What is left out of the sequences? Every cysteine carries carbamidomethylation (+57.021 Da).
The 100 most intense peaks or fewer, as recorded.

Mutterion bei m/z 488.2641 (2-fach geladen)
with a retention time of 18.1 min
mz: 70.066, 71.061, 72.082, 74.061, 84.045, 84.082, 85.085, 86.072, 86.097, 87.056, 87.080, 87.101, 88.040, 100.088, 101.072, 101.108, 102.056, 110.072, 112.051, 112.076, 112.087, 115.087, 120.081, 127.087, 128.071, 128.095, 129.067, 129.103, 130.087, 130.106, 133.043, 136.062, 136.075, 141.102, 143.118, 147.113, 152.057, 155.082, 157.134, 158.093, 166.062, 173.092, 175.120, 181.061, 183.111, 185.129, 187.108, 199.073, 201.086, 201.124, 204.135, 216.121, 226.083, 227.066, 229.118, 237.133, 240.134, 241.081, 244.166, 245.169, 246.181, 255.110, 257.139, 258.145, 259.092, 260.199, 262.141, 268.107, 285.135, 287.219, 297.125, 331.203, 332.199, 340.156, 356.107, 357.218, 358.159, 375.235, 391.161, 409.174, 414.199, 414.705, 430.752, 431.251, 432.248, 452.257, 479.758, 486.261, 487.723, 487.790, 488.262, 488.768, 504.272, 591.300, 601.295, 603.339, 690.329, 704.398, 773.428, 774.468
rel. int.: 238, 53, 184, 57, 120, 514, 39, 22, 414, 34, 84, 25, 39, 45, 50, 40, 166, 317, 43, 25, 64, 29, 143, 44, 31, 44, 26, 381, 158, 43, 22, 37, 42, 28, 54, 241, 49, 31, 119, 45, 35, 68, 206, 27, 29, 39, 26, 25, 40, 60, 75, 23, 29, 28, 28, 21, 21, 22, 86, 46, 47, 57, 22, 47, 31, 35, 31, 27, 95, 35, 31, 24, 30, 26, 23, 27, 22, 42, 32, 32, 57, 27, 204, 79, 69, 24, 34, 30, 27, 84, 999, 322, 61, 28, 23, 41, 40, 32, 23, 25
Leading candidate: DRLSETVR (prob. 99%)
Modified residues: none
Precursor mass error: -0.9 ppm
Intensity explained: 41%
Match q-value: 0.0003
Species: Homo sapiens
Observed mass: 974.514 Da
Order not fixed by the main ion series: T6-V7
Fragment assignments: immonium V (72.082), immonium T (74.061), immonium E-H2O (84.045), immonium L/I (86.097), immonium L/I M+1 (87.101), a(1) (88.040), immonium E (102.056), immonium R-NH3 (112.087), y(1)-NH3 (158.093), y(1) (175.120), b(2)-NH3 (255.110), a(3) (357.218), y(3) (375.235), y(7)++ (430.752), y(7)++ M+1 (431.251), prec-NH3++ (479.758), y(4)-H2O (486.261), prec++ (488.262), prec++ M+1 (488.768), y(4) (504.272), y(5) (591.300), b(5) (601.295), y(6) (704.398)

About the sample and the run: Sampled organism(s): Homo sapiens. The sample: treatment: vehicle (DMSO); time: 7 h; method: label-free. Protein digestion was performed with trypsin. The peptide ions were fragmented by HCD.